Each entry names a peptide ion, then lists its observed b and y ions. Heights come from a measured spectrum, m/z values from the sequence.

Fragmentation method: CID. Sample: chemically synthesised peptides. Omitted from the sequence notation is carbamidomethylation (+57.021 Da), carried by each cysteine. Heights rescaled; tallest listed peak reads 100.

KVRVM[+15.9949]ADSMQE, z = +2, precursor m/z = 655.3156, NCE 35
(276.119 12.00) <y_2>
(384.272 6.00) <b_3>
(407.159 3.00) <y_3>
(408.723 2.00) <b_7²⁺>
(452.239 2.00) <b_8²⁺>
(483.340 5.00) <b_4>
(494.192 11.00) <y_4>
(517.760 13.00) <b_9²⁺>
(541.734 11.00) <y_9²⁺>
(581.789 100.00) <b_10²⁺>
(591.268 9.00) <y_10²⁺>
(609.218 4.00) <y_5>
(630.376 8.00) <b_5>
(680.256 5.00) <y_6>
(701.413 6.00) <b_6>
(816.440 33.01) <b_7>
(827.291 2.00) <y_7>
(903.472 5.00) <b_8>
(926.359 2.00) <y_8>
(1034.512 31.01) <b_9>
(1082.460 4.00) <y_9>
(1162.571 8.00) <b_10>
(1181.529 8.00) <y_10>

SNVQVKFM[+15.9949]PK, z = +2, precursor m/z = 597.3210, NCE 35
(202.082 28.20) <b_2>
(244.166 76.90) <y_2>
(301.151 20.51) <b_3>
(328.690 2.56) <b_6²⁺>
(383.220 2.56) <y_6²⁺>
(391.201 23.07) <y_3>
(429.209 15.38) <b_4>
(447.249 10.25) <y_7²⁺>
(475.742 20.51) <b_8²⁺>
(496.784 69.24) <y_8²⁺>
(524.268 5.13) <b_9²⁺>
(528.278 20.51) <b_5>
(538.269 53.86) <y_4>
(553.805 15.38) <y_9²⁺>
(656.373 5.13) <b_6>
(666.364 64.11) <y_5>
(765.433 41.02) <y_6>
(803.441 15.38) <b_7>
(893.491 51.27) <y_7>
(950.476 100.00) <b_8>
(992.560 7.69) <y_8>
(1047.529 12.82) <b_9>

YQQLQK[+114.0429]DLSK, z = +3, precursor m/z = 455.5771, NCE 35
(147.113 22.00) <y_1>
(234.145 45.00) <y_2>
(292.129 100.00) <b_2>
(347.229 58.01) <y_3>
(352.701 73.00) <y_5²⁺>
(416.730 30.00) <y_6²⁺>
(420.188 49.00) <b_3>
(462.256 60.99) <y_4>
(473.272 46.00) <y_7²⁺>
(509.751 29.00) <b_7²⁺>
(533.272 56.01) <b_4>
(537.301 91.02) <y_8²⁺>
(566.293 8.00) <b_8²⁺>
(601.330 43.99) <y_9²⁺>
(609.809 10.00) <b_9²⁺>
(661.330 24.00) <b_5>
(704.394 85.01) <y_5>
(832.452 10.00) <y_6>
(945.536 2.00) <y_7>
(1018.495 1.00) <b_7>

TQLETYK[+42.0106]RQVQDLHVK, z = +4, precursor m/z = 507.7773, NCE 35
(230.114 13.00) <b_2>
(248.666 3.00) <y_4²⁺>
(343.198 3.00) <b_3>
(383.240 2.00) <y_3>
(397.544 1.00) <b_9³⁺>
(419.743 2.00) <y_7²⁺>
(430.566 2.00) <b_10³⁺>
(431.586 1.00) <y_10³⁺>
(472.240 2.00) <b_4>
(473.253 2.00) <b_11³⁺>
(483.772 2.00) <y_8²⁺>
(485.940 5.00) <y_11³⁺>
(496.324 4.00) <y_4>
(519.623 7.00) <y_12³⁺>
(561.823 5.00) <y_9²⁺>
(562.637 9.00) <y_13³⁺>
(573.288 2.00) <b_5>
(594.976 17.00) <b_14³⁺>
(600.332 100.00) <y_14³⁺>
(611.351 7.00) <y_5>
(627.999 1.00) <b_15³⁺>
(643.018 2.00) <y_15³⁺>
(645.346 3.00) <b_10²⁺>
(646.875 11.00) <y_10²⁺>
(728.407 4.00) <y_11²⁺>
(739.410 5.00) <y_6>
(766.889 2.00) <b_12²⁺>
(778.931 15.00) <y_12²⁺>
(843.452 2.00) <y_13²⁺>

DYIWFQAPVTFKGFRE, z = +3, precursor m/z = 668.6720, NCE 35
(279.098 9.00) <b_2>
(392.182 13.00) <b_3>
(442.735 1.00) <y_7²⁺>
(508.251 1.00) <y_4>
(540.795 5.00) <y_9²⁺>
(576.314 34.01) <y_10²⁺>
(578.261 12.00) <b_4>
(636.346 3.00) <y_5>
(640.343 26.00) <y_11²⁺>
(713.878 60.99) <y_12²⁺>
(725.329 6.00) <b_5>
(806.917 100.00) <y_13²⁺>
(853.388 3.00) <b_6>
(863.459 12.00) <y_14²⁺>
(924.425 2.00) <b_7>
(928.978 2.00) <b_15²⁺>
(1021.478 2.00) <b_8>

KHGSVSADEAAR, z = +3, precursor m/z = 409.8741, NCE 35
(159.100 5.00) <y_3²⁺>
(175.119 4.00) <y_1>
(223.622 2.00) <y_4²⁺>
(246.156 17.00) <y_2>
(255.145 4.00) <b_5²⁺>
(266.161 4.00) <b_2>
(281.135 10.00) <y_5²⁺>
(298.661 11.00) <b_6²⁺>
(316.654 10.00) <y_6²⁺>
(317.193 37.99) <y_3>
(323.183 2.00) <b_3>
(334.180 37.99) <b_7²⁺>
(360.170 9.00) <y_7²⁺>
(391.693 100.00) <b_8²⁺>
(446.236 33.01) <y_4>
(453.220 2.00) <y_9²⁺>
(456.215 29.00) <b_9²⁺>
(481.731 5.00) <y_10²⁺>
(491.733 18.01) <b_10²⁺>
(509.283 16.00) <b_5>
(527.252 2.00) <b_11²⁺>
(550.260 6.00) <y_11²⁺>
(561.263 40.99) <y_5>
(596.315 8.00) <b_6>
(632.300 16.00) <y_6>
(667.352 9.00) <b_7>
(719.332 9.00) <y_7>
(782.379 2.00) <b_8>

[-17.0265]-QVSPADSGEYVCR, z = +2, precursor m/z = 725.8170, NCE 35
(298.140 1.00) <b_3>
(335.150 54.00) <y_2>
(395.193 8.00) <b_4>
(434.218 37.99) <y_3>
(435.692 5.00) <y_7²⁺>
(466.230 15.00) <b_5>
(528.724 34.01) <y_9²⁺>
(577.251 100.00) <y_10²⁺>
(581.257 22.00) <b_6>
(597.281 75.00) <y_4>
(620.767 54.00) <y_11²⁺>
(668.289 46.00) <b_7>
(670.301 2.00) <y_12²⁺>
(783.345 33.01) <y_6>
(854.353 35.01) <b_9>
(870.377 50.00) <y_7>
(985.404 21.00) <y_8>
(1017.416 25.00) <b_10>
(1056.442 12.00) <y_9>
(1116.484 50.00) <b_11>
(1276.515 9.00) <b_12>

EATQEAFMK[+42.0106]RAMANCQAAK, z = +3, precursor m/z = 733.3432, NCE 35
(218.150 2.00) <y_2>
(289.187 3.00) <y_3>
(302.135 4.00) <b_3>
(346.163 2.00) <y_6²⁺>
(381.682 2.00) <y_7²⁺>
(417.246 5.00) <y_4>
(430.193 10.00) <b_4>
(447.202 5.00) <y_8²⁺>
(482.721 2.00) <y_9²⁺>
(539.747 6.00) <b_9²⁺>
(559.236 8.00) <b_5>
(560.771 52.98) <y_10²⁺>
(577.276 11.00) <y_5>
(617.798 10.00) <b_10²⁺>
(630.273 11.00) <b_6>
(645.824 22.00) <y_11²⁺>
(653.316 16.00) <b_11²⁺>
(691.319 32.01) <y_6>
(711.344 100.00) <y_12²⁺>
(718.837 30.00) <b_12²⁺>
(754.355 8.00) <b_13²⁺>
(762.356 54.98) <y_7>
(777.341 8.00) <b_7>
(784.878 87.99) <y_13²⁺>
(811.377 6.00) <b_14²⁺>
(820.397 95.02) <y_14²⁺>
(884.918 79.98) <y_15²⁺>
(891.392 7.00) <b_15²⁺>
(893.397 25.00) <y_8>
(908.382 5.00) <b_8>
(948.948 23.00) <y_16²⁺>
(955.421 9.00) <b_16²⁺>
(964.434 37.01) <y_9>
(990.940 6.00) <b_17²⁺>
(999.471 30.00) <y_17²⁺>
(1026.458 18.99) <b_18²⁺>
(1034.990 6.00) <y_18²⁺>
(1078.487 7.00) <b_9>
(1120.535 2.00) <y_10>
(1290.641 2.00) <y_11>

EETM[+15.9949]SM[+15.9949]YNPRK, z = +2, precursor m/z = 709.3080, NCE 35
(400.267 6.00) <y_3>
(514.310 3.00) <y_4>
(580.265 8.00) <y_9²⁺>
(636.255 8.00) <b_10²⁺>
(644.787 9.00) <y_10²⁺>
(677.373 100.00) <y_5>
(911.440 3.00) <y_7>

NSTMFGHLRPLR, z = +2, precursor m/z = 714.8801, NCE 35
(303.130 6.90) <b_3>
(385.256 89.65) <y_3>
(396.254 10.35) <y_6²⁺>
(424.764 17.24) <y_7²⁺>
(434.170 3.45) <b_4>
(498.299 27.59) <y_8²⁺>
(522.756 6.90) <b_9²⁺>
(541.357 17.24) <y_4>
(563.819 27.59) <y_9²⁺>
(571.282 6.90) <b_10²⁺>
(614.343 41.38) <y_10²⁺>
(627.824 20.69) <b_11²⁺>
(638.260 10.35) <b_6>
(654.441 17.24) <y_5>
(657.859 41.38) <y_11²⁺>
(775.319 34.47) <b_7>
(791.500 10.35) <y_6>
(848.521 13.79) <y_7>
(888.403 31.03) <b_8>
(995.590 10.35) <y_8>
(1044.504 100.00) <b_9>
(1126.630 3.45) <y_9>
(1227.678 17.24) <y_10>
(1254.641 62.06) <b_11>